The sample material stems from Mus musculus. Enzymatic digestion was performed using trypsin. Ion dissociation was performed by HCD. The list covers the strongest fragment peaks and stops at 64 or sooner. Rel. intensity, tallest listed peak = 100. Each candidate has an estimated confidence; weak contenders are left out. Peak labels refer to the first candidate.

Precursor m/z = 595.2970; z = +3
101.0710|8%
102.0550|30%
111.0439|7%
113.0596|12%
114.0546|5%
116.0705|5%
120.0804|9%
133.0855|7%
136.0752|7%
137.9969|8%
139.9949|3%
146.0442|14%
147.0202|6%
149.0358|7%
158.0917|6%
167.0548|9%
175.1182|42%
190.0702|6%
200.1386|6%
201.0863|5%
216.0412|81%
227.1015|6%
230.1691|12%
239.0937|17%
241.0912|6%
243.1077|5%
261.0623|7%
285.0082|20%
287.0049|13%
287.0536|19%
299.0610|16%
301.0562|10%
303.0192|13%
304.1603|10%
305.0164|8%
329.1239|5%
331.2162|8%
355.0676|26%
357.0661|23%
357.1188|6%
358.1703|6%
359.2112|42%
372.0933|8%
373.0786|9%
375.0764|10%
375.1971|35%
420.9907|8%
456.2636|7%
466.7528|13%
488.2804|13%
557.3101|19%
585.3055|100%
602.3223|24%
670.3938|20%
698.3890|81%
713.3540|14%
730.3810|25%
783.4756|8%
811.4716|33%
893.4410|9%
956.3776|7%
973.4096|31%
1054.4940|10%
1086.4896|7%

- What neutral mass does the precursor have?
  The neutral mass is 1782.869 Da, from (m/z − 1.00728) × 3.

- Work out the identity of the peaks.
  175.12 y1; 304.16 y2; 375.20 y3; 488.28 y4; 602.32 y5; 730.38 y6; 973.41 y7; 1086.49 y8; 359.21 b1; 456.26 b2; 585.31 b3; 698.39 b4; 811.47 b5; 1054.49 b6; 158.09 y1-NH3; 358.17 y3-NH3; 956.38 y7-NH3; 331.22 a1; 557.31 a3; 670.39 a4; 783.48 a5; 201.09 AE internal; 227.10 PE internal; 243.11 QN internal; 329.12 LY[+79.9663]-CO internal; 357.12 LY[+79.9663] internal; 372.09 Y[+79.9663]Q internal; 101.07 Imm-Q; 102.06 Imm-E; 136.08 Imm-Y; 216.04 Imm-Y(ph); 230.17 whole tag

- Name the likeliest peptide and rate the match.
  [+229.1629]-EPELLY[+79.9663]QNIAER
Posterior probability: 99%

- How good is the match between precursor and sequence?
  Error -3.6 ppm vs. calculated m/z 595.2992.

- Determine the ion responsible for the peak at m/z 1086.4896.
  The signal at m/z 1086.4896 corresponds to y8, namely the last 8 residues (LYQNIAER), charge 1+.

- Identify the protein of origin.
  SLIT and NTRK-like protein 2 (Slitrk2, Q810C0), residues 752 to 763.